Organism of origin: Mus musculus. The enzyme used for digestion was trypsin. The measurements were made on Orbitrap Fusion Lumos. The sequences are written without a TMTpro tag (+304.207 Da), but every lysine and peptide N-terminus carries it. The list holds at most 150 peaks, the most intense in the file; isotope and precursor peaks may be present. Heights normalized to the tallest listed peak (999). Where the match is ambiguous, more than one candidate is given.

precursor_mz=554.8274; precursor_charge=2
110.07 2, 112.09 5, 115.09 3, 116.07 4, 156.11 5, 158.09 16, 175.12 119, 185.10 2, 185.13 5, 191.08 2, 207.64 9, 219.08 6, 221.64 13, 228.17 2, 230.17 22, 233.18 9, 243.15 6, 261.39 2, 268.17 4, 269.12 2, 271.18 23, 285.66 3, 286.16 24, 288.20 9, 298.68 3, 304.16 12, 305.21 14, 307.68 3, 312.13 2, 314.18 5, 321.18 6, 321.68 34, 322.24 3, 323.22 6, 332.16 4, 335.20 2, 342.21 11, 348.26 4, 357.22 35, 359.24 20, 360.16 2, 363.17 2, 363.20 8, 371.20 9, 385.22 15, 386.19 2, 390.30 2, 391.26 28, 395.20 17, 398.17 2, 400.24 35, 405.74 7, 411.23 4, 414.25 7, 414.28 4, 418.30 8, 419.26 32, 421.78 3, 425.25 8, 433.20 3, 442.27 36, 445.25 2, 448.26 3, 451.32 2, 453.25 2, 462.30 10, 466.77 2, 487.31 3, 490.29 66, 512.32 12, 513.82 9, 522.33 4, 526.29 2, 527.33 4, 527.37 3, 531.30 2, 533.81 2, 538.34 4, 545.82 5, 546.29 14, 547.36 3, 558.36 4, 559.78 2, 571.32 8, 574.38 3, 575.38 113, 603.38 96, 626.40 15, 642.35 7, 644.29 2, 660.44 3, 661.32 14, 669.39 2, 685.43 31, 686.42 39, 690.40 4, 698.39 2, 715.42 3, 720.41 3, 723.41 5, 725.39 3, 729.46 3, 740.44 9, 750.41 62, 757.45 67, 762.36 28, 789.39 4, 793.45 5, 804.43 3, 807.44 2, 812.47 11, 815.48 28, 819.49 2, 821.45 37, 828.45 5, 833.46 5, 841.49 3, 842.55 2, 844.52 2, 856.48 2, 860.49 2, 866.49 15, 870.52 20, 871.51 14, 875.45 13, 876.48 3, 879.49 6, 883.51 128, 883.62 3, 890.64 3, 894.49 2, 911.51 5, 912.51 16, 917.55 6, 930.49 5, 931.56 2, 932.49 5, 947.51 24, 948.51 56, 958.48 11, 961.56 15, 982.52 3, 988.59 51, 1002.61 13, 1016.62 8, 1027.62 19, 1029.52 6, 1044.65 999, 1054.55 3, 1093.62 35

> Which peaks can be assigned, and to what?
112.09: Imm-R-NH3
158.09: y1-NH3+
175.12: y1+
271.18: y2-NH3+
288.20: y2+
305.21: whole tag
332.16: int(AIM[Oxidation])
342.21: y3-NH3+
359.24: y3+
391.26: a1+
419.26: b1+
442.27: y4-CH4SO+
445.25: int(IM[Oxidation]AI)
462.30: a2+
490.29: b2+
545.82: p-H2O++
575.38: a3+
603.38: b3+
626.40: y6-CH4SO+
686.42: b4-CH4SO+
690.40: y6+
750.41: b4+
757.45: b5-CH4SO+
793.45: a5+
821.45: b5+

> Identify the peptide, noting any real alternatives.
NAIM[Oxidation]AIR
Match confidence: 95%
Other possibilities: NALM[Oxidation]AIR (5%)
I/L variants: identical fragment masses.

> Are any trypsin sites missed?
No, none.

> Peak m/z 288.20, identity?
The ion observed at m/z 288.20 is y2+. It represents the last 2 residues (IR), charge 1+.